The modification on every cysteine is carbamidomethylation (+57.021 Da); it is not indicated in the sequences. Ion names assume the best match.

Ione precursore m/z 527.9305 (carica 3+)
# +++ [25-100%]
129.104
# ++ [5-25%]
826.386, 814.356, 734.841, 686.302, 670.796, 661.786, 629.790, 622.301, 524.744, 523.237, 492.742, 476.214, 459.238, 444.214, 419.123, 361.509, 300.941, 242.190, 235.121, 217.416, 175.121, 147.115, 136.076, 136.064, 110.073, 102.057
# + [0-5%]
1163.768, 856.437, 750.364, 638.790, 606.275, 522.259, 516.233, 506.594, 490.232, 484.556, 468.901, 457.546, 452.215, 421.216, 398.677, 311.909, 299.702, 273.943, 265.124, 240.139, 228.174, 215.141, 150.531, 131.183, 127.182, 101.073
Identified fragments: 175.12 = y1; 523.24 = y5; 686.30 = y6; 814.36 = y7; 476.21 = y8++; 524.74 = y9++; 606.28 = y10++; 670.80 = y11++; 734.84 = y12++; 490.23 = y12+++; 242.19 = b2; 459.24 = y5-CH4SO; 750.36 = y7-CH4SO; 398.68 = y7-H2O++; 444.21 = y8-CH4SO++; 492.74 = y9-CH4SO++; 516.23 = y9-NH3++; 661.79 = y11-H2O++; 622.30 = b11-NH3++; 506.59 = parent-CH4SO+++; 522.26 = parent-NH3+++; 421.22 = int(KEY); 101.07 = imm(Q); 102.06 = imm(E); 110.07 = imm(H); 136.08 = imm(Y)
Call: LKEYPHQYSGGM[+15.9949]R - secure
Calculated mass: 1580.7406 Da
Matched intensity: 44%
Bonds covered: 9 of 12
Source protein: ABC transporter ATP-binding protein (oppD, A0A1D2K3E4)
Position in protein: 151-163

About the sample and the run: Sample conditions: material: bacterial cells; medium: meat simulation medium; time: exponential growth phase. Digested with trypsin. The instrument in this experiment was Q Exactive HF-X; ions were fragmented by HCD.